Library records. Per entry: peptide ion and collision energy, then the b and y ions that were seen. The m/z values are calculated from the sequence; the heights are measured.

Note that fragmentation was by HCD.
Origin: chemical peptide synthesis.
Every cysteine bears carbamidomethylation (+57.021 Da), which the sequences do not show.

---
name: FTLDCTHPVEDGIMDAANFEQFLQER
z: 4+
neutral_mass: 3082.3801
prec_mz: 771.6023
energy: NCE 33
mz_values: [175.119, 249.123, 304.162, 432.220, 545.304, 686.796, 692.373, 743.338, 820.431, 875.372, 949.474, 1096.542, 1210.585, 1372.584, 1485.668]
intensity_values: [8320, 2325, 1526, 3665, 4312, 2522, 6021, 3599, 5757, 2205, 10000, 3528, 5405, 2384, 1907]
ion: ["y1", "b2", "y2", "y3", "y4", "b12(2+)", "y5", "b13(2+)", "y6", "b7", "y7", "y8", "y9", "b12", "b13"]

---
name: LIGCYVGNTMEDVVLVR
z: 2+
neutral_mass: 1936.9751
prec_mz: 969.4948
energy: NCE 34
mz_values: [175.119, 227.175, 274.187, 284.197, 387.271, 444.228, 486.340, 585.408, 700.435, 829.478, 960.518, 1061.566, 1175.609, 1232.630, 1331.699, 1494.762, 1711.814]
intensity_values: [3232, 1577, 858, 889, 1222, 461, 797, 3181, 813, 739, 1431, 1718, 1553, 10000, 3767, 1935, 1180]
ion: ["y1", "b2", "y2", "b3", "y3", "b4", "y4", "y5", "y6", "y7", "y8", "y9", "y10", "y11", "y12", "y13", "y15"]

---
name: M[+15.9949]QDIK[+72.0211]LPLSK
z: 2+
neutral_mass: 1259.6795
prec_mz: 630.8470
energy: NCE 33
mz_values: [147.113, 234.145, 276.101, 347.229, 391.128, 444.282, 504.212, 514.278, 557.366, 757.482, 817.412, 870.566, 985.593, 1027.549]
intensity_values: [10000, 2112, 961, 309, 1243, 6074, 723, 522, 1689, 1544, 444, 1149, 1611, 1489]
ion: ["y1", "y2", "b2", "y3", "b3", "y4", "b4", "b8(2+)", "y5", "y6", "b6", "y7", "y8", "b8"]

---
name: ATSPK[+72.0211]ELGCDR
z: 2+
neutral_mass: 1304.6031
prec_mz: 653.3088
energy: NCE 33
mz_values: [173.092, 175.119, 290.146, 450.177, 507.198]
intensity_values: [1805, 10000, 1190, 817, 933]
ion: ["b2", "y1", "y2", "y3", "y4"]

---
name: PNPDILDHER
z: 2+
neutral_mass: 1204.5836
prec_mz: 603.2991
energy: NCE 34
mz_values: [175.119, 212.103, 304.162, 335.169, 391.711, 424.183, 441.220, 449.225, 497.751, 516.243, 537.267, 554.773, 556.247, 669.331, 765.378, 782.416, 897.442, 994.495, 1108.538]
intensity_values: [2930, 5063, 376, 132, 341, 317, 3545, 197, 2478, 124, 107, 479, 1514, 2223, 154, 2886, 1533, 10000, 626]
ion: ["y1", "b2", "y2", "y5(2+)", "y6(2+)", "b4", "y3", "y7(2+)", "y8(2+)", "b9(2+)", "b5", "y9(2+)", "y4", "y5", "b7", "y6", "y7", "y8", "y9"]

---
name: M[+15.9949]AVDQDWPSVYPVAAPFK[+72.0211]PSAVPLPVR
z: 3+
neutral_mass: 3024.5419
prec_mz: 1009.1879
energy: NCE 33
mz_values: [175.119, 186.124, 219.080, 318.148, 371.240, 433.175, 468.287, 561.234, 568.345, 581.377, 676.261, 680.445, 690.406, 725.924, 751.482, 838.515, 862.340, 935.567, 959.393, 1046.425, 1135.683, 1145.493, 1282.752, 1308.557, 1379.805, 1450.842, 1521.879, 1620.947, 1718.000]
intensity_values: [863, 122, 446, 863, 538, 251, 162, 174, 275, 2400, 826, 495, 799, 206, 329, 561, 1254, 10000, 126, 231, 872, 779, 698, 845, 6572, 1163, 646, 186, 743]
ion: ["y1", "y3(2+)", "b2", "b3", "y3", "b4", "y9(2+)", "b5", "y10(2+)", "y5", "b6", "y6", "y12(2+)", "y13(2+)", "y7", "y8", "b7", "y9", "b8", "b9", "y10", "b10", "y11", "b11", "y12", "y13", "y14", "y15", "y16"]